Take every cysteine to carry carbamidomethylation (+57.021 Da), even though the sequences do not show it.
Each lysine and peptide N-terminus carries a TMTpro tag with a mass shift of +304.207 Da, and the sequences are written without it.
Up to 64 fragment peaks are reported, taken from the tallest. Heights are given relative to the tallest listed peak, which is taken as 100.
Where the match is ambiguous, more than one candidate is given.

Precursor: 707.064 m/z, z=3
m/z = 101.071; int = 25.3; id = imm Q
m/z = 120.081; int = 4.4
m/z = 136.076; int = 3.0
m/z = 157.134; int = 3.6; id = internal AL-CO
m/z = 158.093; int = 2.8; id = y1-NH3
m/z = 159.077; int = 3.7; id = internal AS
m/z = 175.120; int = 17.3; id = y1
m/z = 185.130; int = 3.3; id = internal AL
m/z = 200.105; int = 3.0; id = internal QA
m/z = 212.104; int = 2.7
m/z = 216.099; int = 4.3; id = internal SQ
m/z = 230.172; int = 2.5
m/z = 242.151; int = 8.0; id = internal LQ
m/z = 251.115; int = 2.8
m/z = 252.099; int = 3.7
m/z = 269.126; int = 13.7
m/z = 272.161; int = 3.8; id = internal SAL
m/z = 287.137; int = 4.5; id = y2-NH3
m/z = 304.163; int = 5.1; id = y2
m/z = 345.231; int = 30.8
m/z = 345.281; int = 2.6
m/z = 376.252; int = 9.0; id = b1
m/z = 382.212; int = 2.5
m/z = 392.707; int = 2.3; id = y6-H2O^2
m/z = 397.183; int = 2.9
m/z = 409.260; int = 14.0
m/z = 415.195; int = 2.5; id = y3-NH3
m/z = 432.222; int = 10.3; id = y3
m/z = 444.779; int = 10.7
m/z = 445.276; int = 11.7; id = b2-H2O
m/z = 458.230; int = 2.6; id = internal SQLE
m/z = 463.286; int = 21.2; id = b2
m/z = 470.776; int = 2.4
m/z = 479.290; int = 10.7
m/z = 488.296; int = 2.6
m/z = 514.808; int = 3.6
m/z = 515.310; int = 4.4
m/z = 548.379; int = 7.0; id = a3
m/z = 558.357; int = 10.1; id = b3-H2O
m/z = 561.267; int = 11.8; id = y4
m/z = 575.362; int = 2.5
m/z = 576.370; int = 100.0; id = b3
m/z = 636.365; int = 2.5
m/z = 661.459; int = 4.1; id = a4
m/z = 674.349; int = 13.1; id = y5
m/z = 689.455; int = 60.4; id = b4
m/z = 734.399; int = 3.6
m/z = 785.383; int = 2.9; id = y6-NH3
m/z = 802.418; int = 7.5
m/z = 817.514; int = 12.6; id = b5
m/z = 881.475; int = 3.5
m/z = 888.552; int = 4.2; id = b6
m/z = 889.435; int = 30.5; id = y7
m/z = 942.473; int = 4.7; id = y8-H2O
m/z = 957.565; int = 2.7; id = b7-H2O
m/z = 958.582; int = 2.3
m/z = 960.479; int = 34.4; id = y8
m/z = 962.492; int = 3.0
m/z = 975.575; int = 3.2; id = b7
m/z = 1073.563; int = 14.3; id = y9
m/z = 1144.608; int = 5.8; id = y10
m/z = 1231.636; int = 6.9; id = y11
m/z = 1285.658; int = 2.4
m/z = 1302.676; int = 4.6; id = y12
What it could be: {"ASLLQASALASQLEQER": 0.99}
Formula: C84[13C]7H156N24[15N]2O31; Backbone bonds with an ion: 15 of 16; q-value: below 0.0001; Protein's organism: Mus musculus; Order taken from the database: S11-Q12

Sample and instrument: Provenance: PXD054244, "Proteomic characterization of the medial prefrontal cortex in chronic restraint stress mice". This one is from Mus musculus. Recorded for this sample: material: medial prefrontal cortex. Digest: trypsin. Mass spectrometer: Orbitrap Fusion Lumos.